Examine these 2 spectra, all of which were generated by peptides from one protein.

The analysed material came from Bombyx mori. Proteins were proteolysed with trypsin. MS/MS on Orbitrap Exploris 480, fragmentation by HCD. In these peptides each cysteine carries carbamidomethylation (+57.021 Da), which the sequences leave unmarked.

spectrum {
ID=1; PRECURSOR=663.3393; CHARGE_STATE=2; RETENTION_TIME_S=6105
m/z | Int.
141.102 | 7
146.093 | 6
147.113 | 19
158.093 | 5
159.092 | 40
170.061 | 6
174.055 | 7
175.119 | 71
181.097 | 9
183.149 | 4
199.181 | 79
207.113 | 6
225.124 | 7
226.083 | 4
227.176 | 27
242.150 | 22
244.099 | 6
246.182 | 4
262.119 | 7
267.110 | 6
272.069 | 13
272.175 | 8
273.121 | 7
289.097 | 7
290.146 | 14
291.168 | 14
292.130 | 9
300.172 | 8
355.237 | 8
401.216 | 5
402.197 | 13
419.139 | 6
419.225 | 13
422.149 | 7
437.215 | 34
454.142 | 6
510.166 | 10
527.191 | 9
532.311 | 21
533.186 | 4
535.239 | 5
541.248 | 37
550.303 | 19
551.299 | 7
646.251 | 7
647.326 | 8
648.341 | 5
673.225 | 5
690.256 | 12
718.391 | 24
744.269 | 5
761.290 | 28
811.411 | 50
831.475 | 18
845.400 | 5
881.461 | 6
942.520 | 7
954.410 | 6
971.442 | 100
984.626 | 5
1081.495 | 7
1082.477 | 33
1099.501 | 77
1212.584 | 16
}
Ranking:
- ILQCFNIFDR (almost certain)
Annotation: y1-NH3 at 158.093, y1 at 175.119, a2 at 199.181, b2 at 227.176, internal-LQ at 242.150, internal-FN at 262.119, y2-NH3 at 273.121, internal-QC at 289.097, y2 at 290.146, b3 at 355.237, internal-CFN at 422.149, y3 at 437.215, y8-H2O++ at 541.248, y4 at 550.303, y6 at 811.411, y7-NH3 at 954.410, y7 at 971.442, y8-H2O at 1081.495, y8-NH3 at 1082.477, y8 at 1099.501, y9 at 1212.584

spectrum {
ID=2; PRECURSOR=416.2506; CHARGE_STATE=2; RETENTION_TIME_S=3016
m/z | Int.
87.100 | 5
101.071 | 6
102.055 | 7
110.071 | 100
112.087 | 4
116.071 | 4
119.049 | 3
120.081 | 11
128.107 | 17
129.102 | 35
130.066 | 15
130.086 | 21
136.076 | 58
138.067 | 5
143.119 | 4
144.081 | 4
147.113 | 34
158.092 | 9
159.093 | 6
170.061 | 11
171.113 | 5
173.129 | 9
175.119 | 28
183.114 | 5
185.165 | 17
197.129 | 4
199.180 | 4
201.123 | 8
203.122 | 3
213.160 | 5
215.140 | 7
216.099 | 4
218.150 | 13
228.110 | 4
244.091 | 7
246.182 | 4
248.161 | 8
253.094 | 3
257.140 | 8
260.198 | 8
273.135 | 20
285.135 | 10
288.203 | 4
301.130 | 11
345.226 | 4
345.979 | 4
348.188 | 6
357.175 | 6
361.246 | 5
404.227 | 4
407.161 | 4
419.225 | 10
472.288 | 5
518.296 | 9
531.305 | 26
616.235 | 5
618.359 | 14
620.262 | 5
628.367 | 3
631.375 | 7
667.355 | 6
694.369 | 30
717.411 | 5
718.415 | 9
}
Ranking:
- LSLVASGGK (almost certain)
Annotation: y1-H2O at 129.102, y1-NH3 at 130.086, y1 at 147.113, a2 at 173.129, b2-H2O at 183.114, b2 at 201.123, y4 at 348.188, y5 at 419.225, y6 at 518.296, b7 at 628.367, y7 at 631.375, y8 at 718.415

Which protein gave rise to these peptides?
26S proteasome non-ATPase regulatory subunit 5 (A0A8R2APU6).

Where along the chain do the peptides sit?
ILQCFNIFDR (52-61), LSLVASGGK (325-333).

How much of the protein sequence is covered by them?
A total of 19 of 504 residues (4%).